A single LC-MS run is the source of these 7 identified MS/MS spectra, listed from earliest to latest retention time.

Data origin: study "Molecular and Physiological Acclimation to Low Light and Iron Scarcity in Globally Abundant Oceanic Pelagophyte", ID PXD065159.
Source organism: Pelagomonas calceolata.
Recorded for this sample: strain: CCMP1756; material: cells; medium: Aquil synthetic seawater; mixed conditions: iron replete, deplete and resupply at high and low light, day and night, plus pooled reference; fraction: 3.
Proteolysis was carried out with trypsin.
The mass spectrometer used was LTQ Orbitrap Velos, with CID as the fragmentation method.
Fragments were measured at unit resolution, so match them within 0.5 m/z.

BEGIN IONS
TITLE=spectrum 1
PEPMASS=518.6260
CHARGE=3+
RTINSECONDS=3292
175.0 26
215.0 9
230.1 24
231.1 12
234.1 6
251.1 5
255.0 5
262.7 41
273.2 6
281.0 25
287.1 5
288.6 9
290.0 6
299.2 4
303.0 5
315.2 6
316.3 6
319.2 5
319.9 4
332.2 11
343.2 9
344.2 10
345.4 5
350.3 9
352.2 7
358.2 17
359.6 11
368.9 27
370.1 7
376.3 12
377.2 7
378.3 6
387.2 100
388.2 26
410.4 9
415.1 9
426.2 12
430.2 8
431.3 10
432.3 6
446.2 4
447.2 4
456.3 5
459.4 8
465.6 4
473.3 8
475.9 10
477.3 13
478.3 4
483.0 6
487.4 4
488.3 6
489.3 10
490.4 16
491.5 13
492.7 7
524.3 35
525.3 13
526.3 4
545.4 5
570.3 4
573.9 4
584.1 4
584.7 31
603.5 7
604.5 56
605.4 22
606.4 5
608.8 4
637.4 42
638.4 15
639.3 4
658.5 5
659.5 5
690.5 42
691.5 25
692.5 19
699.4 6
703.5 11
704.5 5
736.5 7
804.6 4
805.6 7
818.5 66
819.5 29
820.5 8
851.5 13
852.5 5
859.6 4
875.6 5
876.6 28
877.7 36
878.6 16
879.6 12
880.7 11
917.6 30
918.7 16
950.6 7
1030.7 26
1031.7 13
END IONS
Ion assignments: 387.2 y_3; 818.5 b_5; 604.5 b_3; 637.4 y_5; 690.5 b_10²⁺; 262.7 y_4²⁺; 524.3 y_4; 584.7 b_8²⁺; 917.6 b_6; 819.5 b_5 13C; 368.9 y_6²⁺; 388.2 y_3 13C; 175.0 y_1; 1030.7 b_7; 605.4 b_3 13C; 358.2 b_1; 918.7 b_6 13C; 638.4 y_5 13C; 851.5 y_7; 1031.7 b_7 13C; 477.3 a_2; 426.2 y_7²⁺; 703.5 b_4; 475.9 y_8²⁺; 459.4 b_6²⁺; 736.5 y_6; 950.6 y_8; 488.3 b_2-NH3; 852.5 y_7 13C; 704.5 b_4 13C; 319.2 y_5²⁺
Assignment: [+229.1629]-QFVVDVLHPDR, 0.99
Cleavages seen: 8 of 10 | Protein match: 40S ribosomal protein S24 (PECAL_1P15430, A0A8J2WEF7)

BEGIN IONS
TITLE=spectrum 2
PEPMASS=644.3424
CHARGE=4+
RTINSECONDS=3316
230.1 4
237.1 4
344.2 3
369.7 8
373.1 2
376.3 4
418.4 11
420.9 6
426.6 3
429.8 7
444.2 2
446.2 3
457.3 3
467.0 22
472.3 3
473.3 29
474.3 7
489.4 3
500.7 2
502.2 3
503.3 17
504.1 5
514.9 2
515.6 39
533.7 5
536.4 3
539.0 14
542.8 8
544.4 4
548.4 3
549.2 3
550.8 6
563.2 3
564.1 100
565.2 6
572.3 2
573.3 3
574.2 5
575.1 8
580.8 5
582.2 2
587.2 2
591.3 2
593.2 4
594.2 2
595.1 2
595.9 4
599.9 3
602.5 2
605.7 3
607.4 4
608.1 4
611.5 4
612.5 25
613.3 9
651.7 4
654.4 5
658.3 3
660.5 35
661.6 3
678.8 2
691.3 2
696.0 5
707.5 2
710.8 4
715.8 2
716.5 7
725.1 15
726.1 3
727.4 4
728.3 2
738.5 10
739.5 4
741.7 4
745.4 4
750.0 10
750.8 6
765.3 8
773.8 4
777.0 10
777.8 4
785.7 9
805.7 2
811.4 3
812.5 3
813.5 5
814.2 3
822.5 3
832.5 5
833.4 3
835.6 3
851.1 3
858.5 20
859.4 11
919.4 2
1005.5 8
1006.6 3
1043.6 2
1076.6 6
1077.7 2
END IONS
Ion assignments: 564.1 y_9²⁺; 515.6 y_8²⁺; 660.5 b_10²⁺; 473.3 y_2; 467.0 y_7²⁺; 858.5 b_6; 503.3 b_7²⁺; 725.1 b_11²⁺; 539.0 b_8²⁺; 418.4 y_6²⁺ or a_2; 859.4 b_6 13C; 738.5 y_5; 750.0 y_12²⁺; 785.7 y_13²⁺; 369.7 y_5²⁺; 1005.5 b_7; 474.3 y_2 13C; 1076.6 b_8; 376.3 y_1; 739.5 y_5 13C; 745.4 b_5; 544.4 y_3; 446.2 b_2; 1006.6 b_7 13C; 658.3 b_4; 835.6 y_6; 1077.7 b_8 13C
Assignment: [+229.1629]-DTPDSLFANEEPPPPPPAPK[+229.1629], 0.99
Cleavages seen: 15 of 19

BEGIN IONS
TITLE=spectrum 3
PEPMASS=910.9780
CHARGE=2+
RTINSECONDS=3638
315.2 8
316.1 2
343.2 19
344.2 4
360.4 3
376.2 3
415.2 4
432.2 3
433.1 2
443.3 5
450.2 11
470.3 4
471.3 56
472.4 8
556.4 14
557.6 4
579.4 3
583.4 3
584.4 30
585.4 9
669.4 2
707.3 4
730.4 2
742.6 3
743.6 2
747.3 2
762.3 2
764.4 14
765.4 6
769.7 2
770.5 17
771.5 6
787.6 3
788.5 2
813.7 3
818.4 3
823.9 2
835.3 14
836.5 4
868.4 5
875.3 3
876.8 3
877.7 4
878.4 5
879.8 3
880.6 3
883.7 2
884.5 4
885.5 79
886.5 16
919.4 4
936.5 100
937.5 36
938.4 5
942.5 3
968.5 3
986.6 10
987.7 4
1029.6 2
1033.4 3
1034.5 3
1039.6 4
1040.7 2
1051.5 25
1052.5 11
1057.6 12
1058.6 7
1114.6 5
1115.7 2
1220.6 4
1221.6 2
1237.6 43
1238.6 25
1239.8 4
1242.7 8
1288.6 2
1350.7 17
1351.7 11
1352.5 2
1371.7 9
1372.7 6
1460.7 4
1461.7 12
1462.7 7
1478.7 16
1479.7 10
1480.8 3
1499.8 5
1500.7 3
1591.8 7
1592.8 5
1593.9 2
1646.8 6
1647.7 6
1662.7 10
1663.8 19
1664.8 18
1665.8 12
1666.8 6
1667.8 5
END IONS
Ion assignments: 936.5 y_8; 885.5 b_5; 471.3 b_2; 1237.6 y_10; 937.5 y_8 13C; 584.4 b_3; 1051.5 y_9; 1238.6 y_10 13C; 343.2 b_1; 1350.7 y_11; 770.5 b_4; 1478.7 y_12; 886.5 b_5 13C; 556.4 a_3; 764.4 y_6; 835.3 y_7; 1461.7 y_12-NH3; 1057.6 b_7; 1052.5 y_9 13C; 1351.7 y_11 13C; 450.2 y_3; 1479.7 y_12 13C; 986.6 b_6; 1371.7 b_10; 585.4 b_3 13C; 315.2 a_1; 1242.7 b_9; 472.4 b_2 13C; 1462.7 y_12-NH3 13C; 1058.6 b_7 13C; 1647.7 b_12 13C; 1372.7 b_10 13C; 771.5 b_4 13C; 765.4 y_6 13C; 1646.8 b_12; 1499.8 b_11; 443.3 a_2; 868.4 b_5-NH3; 1114.6 b_8; 707.3 y_5; 1039.6 b_7-H2O; 987.7 b_6 13C; 836.5 y_7 13C; 1460.7 y_12-H2O; 919.4 y_8-NH3; 1220.6 y_10-NH3; 1034.5 y_9-NH3; 579.4 y_4; 818.4 y_7-NH3; 1500.7 b_11 13C; 1033.4 y_9-H2O; 968.5 b_6-H2O; 432.2 y_3-H2O; 747.3 y_6-NH3; 1221.6 y_10-NH3 13C; 1115.7 b_8 13C
Assignment: [+229.1629]-LQIWDTAGQEQFR, 0.99
Cleavages seen: 12 of 12

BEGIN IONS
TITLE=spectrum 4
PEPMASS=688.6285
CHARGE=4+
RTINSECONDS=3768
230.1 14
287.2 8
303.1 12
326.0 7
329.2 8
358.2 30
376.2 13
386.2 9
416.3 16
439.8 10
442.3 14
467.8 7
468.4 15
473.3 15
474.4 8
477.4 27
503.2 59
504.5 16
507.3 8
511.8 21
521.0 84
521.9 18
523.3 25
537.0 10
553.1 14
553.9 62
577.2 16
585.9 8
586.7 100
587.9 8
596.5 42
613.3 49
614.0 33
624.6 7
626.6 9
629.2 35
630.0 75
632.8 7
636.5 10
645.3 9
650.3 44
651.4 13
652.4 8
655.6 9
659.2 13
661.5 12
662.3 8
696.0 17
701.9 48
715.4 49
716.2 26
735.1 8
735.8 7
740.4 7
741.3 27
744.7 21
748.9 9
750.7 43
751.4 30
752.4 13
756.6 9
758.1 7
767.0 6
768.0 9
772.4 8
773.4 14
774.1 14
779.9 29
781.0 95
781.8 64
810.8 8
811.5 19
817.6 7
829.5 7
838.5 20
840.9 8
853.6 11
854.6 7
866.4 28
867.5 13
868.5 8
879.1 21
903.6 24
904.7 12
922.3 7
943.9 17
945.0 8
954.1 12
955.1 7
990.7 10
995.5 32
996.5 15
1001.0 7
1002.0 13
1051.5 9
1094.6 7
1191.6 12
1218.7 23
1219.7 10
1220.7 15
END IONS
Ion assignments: 781.0 b_9²⁺; 503.2 y_5; 715.4 b_4; 650.3 y_6; 750.7 b_15³⁺; 596.5 y_11²⁺; 995.5 y_9; 358.2 a_1 or b_4²⁺; 751.4 y_7; 866.4 y_8; 716.2 b_4 13C; 879.1 b_11²⁺; 416.3 y_4; 996.5 y_9 13C; 473.3 a_2; 376.2 y_7²⁺; 651.4 y_6 13C; 867.5 y_8 13C; 752.4 y_7 13C; 659.2 b_7²⁺; 1191.6 y_11; 303.1 y_3; 537.0 b_5²⁺; 1051.5 b_14²⁺; 386.2 b_1; 1094.6 y_10; 1001.0 b_13²⁺; 829.5 b_10²⁺
Assignment: [+229.1629]-RDVDK[+229.1629]PFLMPVEDTFSIAGR, 0.99
Cleavages seen: 13 of 19 | Protein match: Elongation factor Tu (PECAL_1P18920, A0A8J2WR56)

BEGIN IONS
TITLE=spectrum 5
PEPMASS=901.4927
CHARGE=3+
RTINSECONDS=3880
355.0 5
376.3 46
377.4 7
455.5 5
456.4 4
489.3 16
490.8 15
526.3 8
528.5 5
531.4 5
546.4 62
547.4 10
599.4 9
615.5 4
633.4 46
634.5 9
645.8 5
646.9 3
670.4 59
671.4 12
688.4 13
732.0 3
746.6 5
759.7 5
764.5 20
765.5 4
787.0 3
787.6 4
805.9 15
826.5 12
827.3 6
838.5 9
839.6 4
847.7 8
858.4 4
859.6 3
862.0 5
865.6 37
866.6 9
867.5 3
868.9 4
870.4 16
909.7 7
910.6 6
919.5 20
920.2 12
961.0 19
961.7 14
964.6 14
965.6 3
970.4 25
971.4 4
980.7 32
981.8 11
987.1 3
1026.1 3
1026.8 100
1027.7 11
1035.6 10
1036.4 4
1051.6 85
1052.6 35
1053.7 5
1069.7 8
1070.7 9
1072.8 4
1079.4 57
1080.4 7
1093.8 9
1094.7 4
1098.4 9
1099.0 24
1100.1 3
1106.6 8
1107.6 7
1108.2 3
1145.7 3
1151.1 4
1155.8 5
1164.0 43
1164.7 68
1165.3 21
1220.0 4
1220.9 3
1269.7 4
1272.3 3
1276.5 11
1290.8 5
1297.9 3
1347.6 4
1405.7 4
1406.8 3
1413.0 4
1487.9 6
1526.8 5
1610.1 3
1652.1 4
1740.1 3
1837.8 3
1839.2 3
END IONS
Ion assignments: 1026.8 b_21-H2O²⁺; 1051.6 b_11; 546.4 y_3; 670.4 b_6; 1079.4 b_22²⁺; 376.3 y_1; 633.4 y_4; 1164.0 b_24²⁺; 865.6 y_6; 980.7 b_10; 970.4 b_20²⁺; 1099.0 b_23-H2O²⁺ or b_23-NH3²⁺; 919.5 b_19²⁺; 764.5 y_5; 961.0 b_20-H2O²⁺; 489.3 y_2; 870.4 b_18²⁺; 805.9 b_17²⁺; 490.8 b_10²⁺; 964.6 y_7; 671.4 b_6 13C; 826.5 y_14²⁺; 981.8 b_10 13C; 547.4 y_3 13C; 1035.6 b_21²⁺; 634.5 y_4 13C; 1093.8 y_8; 866.6 y_6 13C; 599.4 b_5; 838.5 b_8; 526.3 b_11²⁺; 377.4 y_1 13C; 645.8 b_14²⁺; 1290.8 b_14; 862.0 y_15²⁺; 1405.7 b_15; 615.5 y_4-H2O; 1094.7 y_8 13C; 839.6 b_8 13C; 765.5 y_5 13C; 732.0 b_16²⁺; 965.6 y_7 13C; 1406.8 b_15 13C; 1837.8 b_19
Assignment: [+229.1629]-LGGAAAPAAAAPAADGFEVTMSGLK[+229.1629], 0.99
Cleavages seen: 16 of 24 | Protein match: peptidylprolyl isomerase (PECAL_1P26940, A0A8J2WS52)

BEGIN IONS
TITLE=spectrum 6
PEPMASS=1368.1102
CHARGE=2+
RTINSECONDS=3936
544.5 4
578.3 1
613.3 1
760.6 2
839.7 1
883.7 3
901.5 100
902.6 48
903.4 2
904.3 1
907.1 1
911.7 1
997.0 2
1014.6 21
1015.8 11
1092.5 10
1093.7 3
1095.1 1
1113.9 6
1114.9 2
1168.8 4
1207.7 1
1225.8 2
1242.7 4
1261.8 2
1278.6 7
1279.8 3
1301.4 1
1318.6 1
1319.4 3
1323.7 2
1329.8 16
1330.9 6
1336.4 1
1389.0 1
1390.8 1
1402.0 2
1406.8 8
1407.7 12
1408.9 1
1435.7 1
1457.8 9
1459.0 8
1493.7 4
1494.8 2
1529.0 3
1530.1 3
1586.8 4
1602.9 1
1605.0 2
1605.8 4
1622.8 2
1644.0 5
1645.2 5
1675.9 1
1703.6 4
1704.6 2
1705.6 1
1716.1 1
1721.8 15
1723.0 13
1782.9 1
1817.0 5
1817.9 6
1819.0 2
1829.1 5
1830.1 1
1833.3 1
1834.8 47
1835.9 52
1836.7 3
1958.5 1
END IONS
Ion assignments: 901.5 y_8; 1835.9 b_18 13C; 902.6 y_8 13C; 1834.8 b_18; 1014.6 y_9; 1329.8 y_12; 1721.8 b_17; 1015.8 y_9 13C; 1092.5 b_10; 1457.8 y_14; 1459.0 y_14 13C; 1406.8 b_14; 1278.6 b_12; 1330.9 y_12 13C; 1113.9 y_10; 1645.2 y_16 13C; 1644.0 y_16; 1829.1 y_18; 1242.7 y_11; 1493.7 b_15; 1605.8 b_16-NH3; 544.5 y_5; 1093.7 b_10 13C; 1530.1 y_15 13C; 1279.8 b_12 13C; 1529.0 y_15; 883.7 y_8-H2O; 1622.8 b_16; 1114.9 y_10 13C; 1494.8 b_15 13C; 1830.1 y_18 13C
Assignment: [+42.0106]-GDADETFENADAGASEVIPMEAGQIR, 0.90
Cleavages seen: 10 of 25 | Protein match: Eukaryotic translation initiation factor 5A (PECAL_3P04850, A0A8J2SNG6)

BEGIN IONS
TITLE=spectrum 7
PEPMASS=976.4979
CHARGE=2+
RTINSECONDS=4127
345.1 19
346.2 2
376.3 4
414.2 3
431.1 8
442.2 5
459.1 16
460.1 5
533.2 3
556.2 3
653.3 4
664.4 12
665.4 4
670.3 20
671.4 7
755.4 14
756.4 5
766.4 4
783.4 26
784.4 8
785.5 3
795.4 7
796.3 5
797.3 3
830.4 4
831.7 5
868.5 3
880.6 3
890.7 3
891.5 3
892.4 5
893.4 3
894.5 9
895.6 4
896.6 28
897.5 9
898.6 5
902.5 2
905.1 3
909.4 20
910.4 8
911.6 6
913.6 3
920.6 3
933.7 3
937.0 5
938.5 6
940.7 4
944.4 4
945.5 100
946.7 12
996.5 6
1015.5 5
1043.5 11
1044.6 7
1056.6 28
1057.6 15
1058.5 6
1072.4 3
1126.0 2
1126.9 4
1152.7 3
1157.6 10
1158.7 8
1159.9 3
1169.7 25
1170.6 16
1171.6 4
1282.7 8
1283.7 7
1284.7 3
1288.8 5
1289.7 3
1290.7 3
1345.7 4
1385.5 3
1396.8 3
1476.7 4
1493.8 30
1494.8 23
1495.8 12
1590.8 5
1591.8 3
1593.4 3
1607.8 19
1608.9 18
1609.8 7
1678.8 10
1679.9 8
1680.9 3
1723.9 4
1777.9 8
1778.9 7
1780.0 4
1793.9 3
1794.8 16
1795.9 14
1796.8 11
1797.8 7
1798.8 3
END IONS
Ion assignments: 1493.8 y_13; 896.6 b_6; 1056.6 y_9; 783.4 b_5; 1169.7 y_10; 1494.8 y_13 13C; 909.4 y_8; 670.3 b_4; 1607.8 y_14; 345.1 b_1; 1608.9 y_14 13C; 1170.6 y_10 13C; 459.1 b_2; 1057.6 y_9 13C; 755.4 a_5; 664.4 y_6; 1043.5 b_7; 1157.6 b_8; 1678.8 b_13; 897.5 b_6 13C; 784.4 b_5 13C; 910.4 y_8 13C; 1158.7 b_8 13C; 1679.9 b_13 13C; 1282.7 y_11; 1777.9 b_14; 1044.6 b_7 13C; 795.4 y_7; 671.4 b_4 13C; 1778.9 b_14 13C; 1283.7 y_11 13C; 1288.8 b_9; 892.4 y_8-NH3; 460.1 b_2 13C; 442.2 b_2-NH3; 1590.8 y_14-NH3; 1476.7 y_13-NH3; 665.4 y_6 13C; 766.4 b_5-NH3; 653.3 b_4-NH3; 1345.7 b_10; 1396.8 y_12; 556.2 b_3; 1591.8 y_14-NH3 13C; 868.5 a_6; 1289.7 b_9 13C; 893.4 y_8-NH3 13C; 533.2 y_4-NH3
Assignment: [+229.1629]-DNPNLLFNMGGFEVR, 0.99
Cleavages seen: 12 of 14